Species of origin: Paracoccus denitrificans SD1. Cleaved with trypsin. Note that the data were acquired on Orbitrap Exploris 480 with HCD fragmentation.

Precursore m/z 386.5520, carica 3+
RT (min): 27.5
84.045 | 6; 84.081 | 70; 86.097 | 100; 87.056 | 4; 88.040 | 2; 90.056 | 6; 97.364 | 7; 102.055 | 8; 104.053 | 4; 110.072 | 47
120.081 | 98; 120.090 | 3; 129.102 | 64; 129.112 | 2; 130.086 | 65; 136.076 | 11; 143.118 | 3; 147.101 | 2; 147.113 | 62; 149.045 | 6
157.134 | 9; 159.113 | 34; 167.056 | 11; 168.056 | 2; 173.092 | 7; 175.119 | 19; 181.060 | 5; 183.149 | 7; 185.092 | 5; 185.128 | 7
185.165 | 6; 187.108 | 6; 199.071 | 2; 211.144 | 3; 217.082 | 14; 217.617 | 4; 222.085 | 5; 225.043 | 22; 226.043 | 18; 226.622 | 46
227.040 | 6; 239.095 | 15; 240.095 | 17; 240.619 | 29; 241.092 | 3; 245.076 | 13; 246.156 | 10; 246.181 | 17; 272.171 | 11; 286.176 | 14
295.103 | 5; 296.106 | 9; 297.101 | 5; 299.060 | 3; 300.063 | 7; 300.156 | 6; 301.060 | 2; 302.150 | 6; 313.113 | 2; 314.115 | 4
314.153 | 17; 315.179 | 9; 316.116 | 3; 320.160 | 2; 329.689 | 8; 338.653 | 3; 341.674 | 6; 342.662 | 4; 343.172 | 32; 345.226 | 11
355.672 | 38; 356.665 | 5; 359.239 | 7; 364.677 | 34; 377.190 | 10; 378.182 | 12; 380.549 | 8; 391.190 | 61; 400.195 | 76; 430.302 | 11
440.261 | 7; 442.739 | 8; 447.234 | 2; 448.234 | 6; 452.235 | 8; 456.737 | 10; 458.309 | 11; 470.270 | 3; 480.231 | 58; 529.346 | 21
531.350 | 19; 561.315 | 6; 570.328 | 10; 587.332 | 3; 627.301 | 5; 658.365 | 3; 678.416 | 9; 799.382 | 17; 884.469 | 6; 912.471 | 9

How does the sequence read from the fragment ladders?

The precursor sits at m/z 386.5520 with charge 3+, so the neutral mass is 1156.634 Da.

Start at 19.018 (water plus a proton) and follow the y series from the C-terminus:
y1 147.113: +128.095 = K
y2 246.181: +99.068 = V
y4 430.302: +184.121 = a gap (could be A + L/I, in either order)
y5 531.350: +101.048 = T
y6 678.416: +147.066 = F
Interval from the last y ion to the full peptide (MH+): 479.23 = a stretch of undetermined residues

Start at 1.007 (a proton) and follow the b series from the N-terminus:
b? 343.172: +342.165 = a gap (could be R + W, in either order)
b? 480.231: +137.059 = H
b? 627.301: +147.070 = F
b? 799.382: +172.081 = a gap (could be A + T, in either order)
b? 912.471: +113.089 = L/I
(MH+ - H2O) less the final b ion: 227.16 = a gap (could be K + V, in either order)

Between the cleavages of b 799.382 and y 430.302, by the precursor mass: 71.04 = A

Partial sequence: (342.165 Da)HFTALVK. I and L are not distinguished.

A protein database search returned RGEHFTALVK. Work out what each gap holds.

RGE weighs 342.165, for the gap of 342.165.
The whole peptide comes to 1156.635 Da, against 1156.634 measured.

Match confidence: 0.99
Identified fragments: imm. E-18 84.045, imm. K-17 84.081, imm. L/I 86.097, imm. E 102.055, imm. H 110.072, imm. F 120.081, y(1)-18 129.102, a(1) 129.112, y(1)-17 130.086, y(1) 147.113, internal-AL-28 157.134, internal-TA 173.092, internal-AL 185.128, b(4)^2 240.619, y(2) 246.181, internal-TAL 286.176, internal-FTA-18 302.150, b(5)^2 314.153, a(3) 315.179, internal-FTA 320.160, b(3) 343.172, b(6)-18^2 355.672, b(6)^2 364.677, precursor-18^3 380.549, b(7)-18^2 391.190, b(7)^2 400.195, y(4) 430.302, a(4) 452.235, b(8)^2 456.737, b(4) 480.231, y(5) 531.350, b(5) 627.301, y(6) 678.416, b(7) 799.382, a(8) 884.469, b(8) 912.471